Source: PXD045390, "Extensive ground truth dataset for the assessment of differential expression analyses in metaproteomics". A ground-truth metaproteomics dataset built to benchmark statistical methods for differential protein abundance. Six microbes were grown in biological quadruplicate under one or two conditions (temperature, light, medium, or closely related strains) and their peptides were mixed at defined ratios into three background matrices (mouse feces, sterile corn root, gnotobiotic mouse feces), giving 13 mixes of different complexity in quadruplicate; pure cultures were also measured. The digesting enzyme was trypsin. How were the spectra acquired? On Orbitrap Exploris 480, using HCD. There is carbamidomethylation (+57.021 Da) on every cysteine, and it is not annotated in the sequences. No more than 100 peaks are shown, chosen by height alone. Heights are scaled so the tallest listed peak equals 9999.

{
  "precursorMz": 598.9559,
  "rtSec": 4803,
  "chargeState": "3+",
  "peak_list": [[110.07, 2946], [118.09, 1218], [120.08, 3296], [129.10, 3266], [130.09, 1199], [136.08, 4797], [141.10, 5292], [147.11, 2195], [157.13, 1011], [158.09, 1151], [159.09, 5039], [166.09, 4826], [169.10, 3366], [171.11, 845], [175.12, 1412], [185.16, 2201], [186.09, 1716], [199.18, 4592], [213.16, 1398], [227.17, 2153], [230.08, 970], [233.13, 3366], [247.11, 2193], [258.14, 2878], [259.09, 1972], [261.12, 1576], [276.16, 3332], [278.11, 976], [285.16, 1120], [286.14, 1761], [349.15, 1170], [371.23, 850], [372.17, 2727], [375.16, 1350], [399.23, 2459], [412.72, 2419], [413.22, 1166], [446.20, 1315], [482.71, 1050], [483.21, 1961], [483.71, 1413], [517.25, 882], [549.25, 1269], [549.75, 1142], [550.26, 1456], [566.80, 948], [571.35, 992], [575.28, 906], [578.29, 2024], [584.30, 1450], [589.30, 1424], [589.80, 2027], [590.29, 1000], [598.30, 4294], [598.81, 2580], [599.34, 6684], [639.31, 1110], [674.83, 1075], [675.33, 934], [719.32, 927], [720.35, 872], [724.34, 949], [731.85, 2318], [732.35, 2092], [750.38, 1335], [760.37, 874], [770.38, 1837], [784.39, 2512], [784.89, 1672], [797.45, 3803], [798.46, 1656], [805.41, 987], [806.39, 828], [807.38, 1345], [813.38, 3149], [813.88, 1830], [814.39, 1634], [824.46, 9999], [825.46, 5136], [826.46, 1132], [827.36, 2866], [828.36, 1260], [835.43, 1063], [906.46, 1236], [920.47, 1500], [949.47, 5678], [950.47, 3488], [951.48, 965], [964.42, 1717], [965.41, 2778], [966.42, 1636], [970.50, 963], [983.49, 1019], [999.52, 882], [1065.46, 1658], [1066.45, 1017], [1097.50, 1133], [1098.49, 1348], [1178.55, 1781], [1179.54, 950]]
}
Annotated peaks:
141.10	a2
136.08	imm. Y
169.10	b2
120.08	imm. F
129.10	y1-H2O
813.38	y14 2+
110.07	imm. H
258.14	y2-H2O
827.36	y7
965.41	y8 isotope
731.85	y13 2+
147.11	y1
732.35	y13 2+ isotope
813.88	y14 2+ isotope
1178.55	y10
964.42	y8
1065.46	y9
966.42	y8 2nd isotope
814.39	y14 2+ 2nd isotope
375.16	int(PYN)
446.20	b4
828.36	y7 isotope
130.09	y1-NH3
349.15	int(YNA)
285.16	int(NAV)
639.31	y11 2+
674.83	y12 2+
482.71	y8 2+
1179.54	y10 isotope
675.33	y12 2+ isotope
Candidates, best first:
* APYNAVLTHGFTMDEK as its M+1 isotope	0.90
PTMs: none
Chemical formula: C80H120N20O25S
Theoretical neutral mass: 1792.8454 Da
Intensity explained: 31%
Bond coverage: 9 of 15
Precursor neutral mass: 1793.846 Da (M+1 peak)